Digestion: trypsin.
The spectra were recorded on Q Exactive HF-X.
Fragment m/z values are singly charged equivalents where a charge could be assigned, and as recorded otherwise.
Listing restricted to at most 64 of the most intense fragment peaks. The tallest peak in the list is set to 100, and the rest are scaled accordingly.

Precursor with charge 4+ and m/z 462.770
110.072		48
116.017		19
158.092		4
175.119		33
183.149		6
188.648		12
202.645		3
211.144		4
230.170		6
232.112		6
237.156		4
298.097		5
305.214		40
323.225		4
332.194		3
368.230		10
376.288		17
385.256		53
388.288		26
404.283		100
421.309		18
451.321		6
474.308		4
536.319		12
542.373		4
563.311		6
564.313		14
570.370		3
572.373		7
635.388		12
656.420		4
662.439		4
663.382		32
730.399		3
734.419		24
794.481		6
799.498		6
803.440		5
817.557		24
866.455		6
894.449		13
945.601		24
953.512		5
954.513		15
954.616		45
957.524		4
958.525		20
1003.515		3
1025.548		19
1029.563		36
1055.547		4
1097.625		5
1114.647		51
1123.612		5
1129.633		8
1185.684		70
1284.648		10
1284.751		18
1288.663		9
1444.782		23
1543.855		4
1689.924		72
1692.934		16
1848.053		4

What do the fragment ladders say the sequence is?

The 4+ precursor ion, m/z 462.770, has neutral mass 1847.051 Da.

In the y series, reading runs from the C-terminus and begins at water plus a proton (19.018):
y1 175.119: +156.101 = R
y3 385.256: +210.137 = a gap, perhaps L/I + P
y4 817.557: +432.301 = K(+304.21)
y5 954.616: +137.059 = H
y6 1114.647: +160.031 = C(+57.02)
y7 1185.684: +71.037 = A
y8 1284.751: +99.067 = V
y9 1444.782: +160.031 = C(+57.02)
From the last y ion to the whole peptide (MH+): 403.28 = V with the terminal +304.21

b series from the N-terminal end, starting value H+ (1.007):
b1 404.283: +403.276 = V with the terminal +304.21
b2 564.313: +160.030 = C(+57.02)
b3 663.382: +99.069 = V
b4 734.419: +71.037 = A
b5 894.449: +160.030 = C(+57.02)

These singly charged ions give only part of the sequence: (+304.21)-VC(+57.02)VAC(+57.02)HK(+304.21){210.137}R.

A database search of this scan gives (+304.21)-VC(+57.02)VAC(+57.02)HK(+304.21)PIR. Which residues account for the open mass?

Gap 210.137 -> PI (210.137)
Whole peptide: calculated 1847.052 Da, measured 1847.051.

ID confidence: confident
Fragment assignments: {"175.119": "y1", "385.256": "y3", "817.557": "y4", "954.616": "y5", "1114.647": "y6", "1185.684": "y7", "1284.751": "y8", "1444.782": "y9", "404.283": "b1", "564.313": "b2", "663.382": "b3", "734.419": "b4", "894.449": "b5", "158.092": "y1-NH3", "368.230": "y3-NH3", "1097.625": "y6-NH3", "376.288": "a1", "536.319": "a2", "635.388": "a3", "866.455": "a5", "1848.053": "p", "183.149": "int. PI-CO", "211.144": "int. PI", "298.097": "int. C(+57.02)H", "542.373": "int. HK(+304.21)-CO", "570.370": "int. HK(+304.21)", "730.399": "int. C(+57.02)HK(+304.21)", "110.072": "imm H", "305.214": "tag ion"}